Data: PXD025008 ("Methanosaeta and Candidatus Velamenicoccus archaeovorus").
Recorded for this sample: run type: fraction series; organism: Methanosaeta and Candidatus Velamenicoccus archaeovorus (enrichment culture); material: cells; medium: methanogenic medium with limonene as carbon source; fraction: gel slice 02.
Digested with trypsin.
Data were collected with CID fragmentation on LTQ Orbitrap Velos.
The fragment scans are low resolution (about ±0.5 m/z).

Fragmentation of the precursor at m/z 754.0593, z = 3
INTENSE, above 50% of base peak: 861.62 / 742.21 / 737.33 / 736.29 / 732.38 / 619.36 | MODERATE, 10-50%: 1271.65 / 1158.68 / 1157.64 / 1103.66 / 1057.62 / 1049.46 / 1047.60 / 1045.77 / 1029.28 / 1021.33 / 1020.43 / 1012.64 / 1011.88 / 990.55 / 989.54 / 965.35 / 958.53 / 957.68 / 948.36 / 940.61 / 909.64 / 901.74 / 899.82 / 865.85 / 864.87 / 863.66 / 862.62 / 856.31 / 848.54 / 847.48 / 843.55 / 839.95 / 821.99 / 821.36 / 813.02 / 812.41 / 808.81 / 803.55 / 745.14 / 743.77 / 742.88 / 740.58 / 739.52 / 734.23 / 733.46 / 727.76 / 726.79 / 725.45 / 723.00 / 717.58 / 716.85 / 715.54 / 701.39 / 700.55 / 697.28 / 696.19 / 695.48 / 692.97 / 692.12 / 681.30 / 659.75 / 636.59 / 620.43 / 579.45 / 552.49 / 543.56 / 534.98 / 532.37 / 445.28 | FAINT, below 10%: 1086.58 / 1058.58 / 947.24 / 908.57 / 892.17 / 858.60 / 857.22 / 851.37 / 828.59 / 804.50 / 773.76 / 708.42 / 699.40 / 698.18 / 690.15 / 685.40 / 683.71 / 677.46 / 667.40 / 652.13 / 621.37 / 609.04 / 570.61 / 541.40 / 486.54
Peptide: LKEASGELESLNQEISSLQGK (confident)
Modifications: none
Chemical formula: C95H162N26O37
Theoretical neutral mass: 2259.1594 Da
Precursor mass error: -1.5 ppm
Cleavages seen: 11 of 20
Precursor neutral mass: 2259.156 Da
Order not fixed by the main ion series: L1-L8, E9-S10, L18-Q19
Fragment assignments:
y4: 445.28
y5: 532.37
y10++: 552.49
b11++: 579.45
y11++: 609.04
y6: 619.36
y6 M+1: 620.43
b12++: 636.59
b13++: 700.55
y13++: 716.85
y7: 732.38
y7 M+1: 733.46
y8: 861.62
y8 M+1: 862.62
b17++: 908.57
y9: 989.54
y9 M+1: 990.55
b19++: 1029.28
b20++: 1057.62
y10: 1103.66
b11: 1157.64
b12: 1271.65